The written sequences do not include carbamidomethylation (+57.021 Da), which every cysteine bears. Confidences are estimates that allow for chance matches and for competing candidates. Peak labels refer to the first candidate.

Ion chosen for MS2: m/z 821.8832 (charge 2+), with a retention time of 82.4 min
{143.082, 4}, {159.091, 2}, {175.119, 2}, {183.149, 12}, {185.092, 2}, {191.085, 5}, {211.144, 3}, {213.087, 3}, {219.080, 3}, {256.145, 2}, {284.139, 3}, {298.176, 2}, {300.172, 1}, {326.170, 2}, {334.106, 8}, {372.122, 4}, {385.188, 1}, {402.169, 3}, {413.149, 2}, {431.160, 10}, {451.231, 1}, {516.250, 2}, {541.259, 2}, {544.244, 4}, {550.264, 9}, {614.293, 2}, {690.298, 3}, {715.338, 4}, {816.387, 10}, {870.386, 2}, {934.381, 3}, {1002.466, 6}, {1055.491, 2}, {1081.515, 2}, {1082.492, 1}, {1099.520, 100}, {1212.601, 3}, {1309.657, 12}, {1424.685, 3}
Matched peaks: 175.119: y1 +R, 451.231: y3 +FE, 614.293: y4 +Y, 715.338: y5 +T, 816.387: y6 +T, 1002.466: y7 +W, 1099.520: y8 +P, 550.264: y8 2+, 1212.601: y9 +I, 1309.657: y10 +P, 1424.685: y11 +D, 219.080: b2 +SM, 334.106: b3 +D, 431.160: b4 +P, 544.244: b5 +I, 1081.515: y8-H2O, 1082.492: y8-NH3, 541.259: y8-H2O 2+, 413.149: b4-H2O, 191.085: a2, 516.250: a5, 183.149: int. PI-CO, 185.092: int. DP-CO, 211.144: int. PI, 213.087: int. DP, 256.145: int. PW-CO, 284.139: int. PW, 326.170: int. DPI, 385.188: int. PWT, 159.091: imm(W)
Proposed peptide: SMDPIPWTTYFER
Confidence: 0.99
Modifications: none
Elemental formula: C76H107N17O22S
Calculated monoisotopic mass: 1641.7497 Da
Explained intensity: 90%
Bond coverage: 10 of 12
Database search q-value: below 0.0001
Measured neutral mass: 1641.752 Da
Stretches of unproven order: S1-M2, F11-E12

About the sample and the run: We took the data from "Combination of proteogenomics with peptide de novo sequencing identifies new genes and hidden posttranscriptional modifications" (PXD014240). Biological source: Sordaria macrospora. Recorded for this sample: strain: R19027 (wild type); genotype: wild type; genome: PRJNA391581; material: mycelium; time: 7 days; medium: BMM liquid medium; method: trypsin digestion, pH 8. Cleaved with trypsin.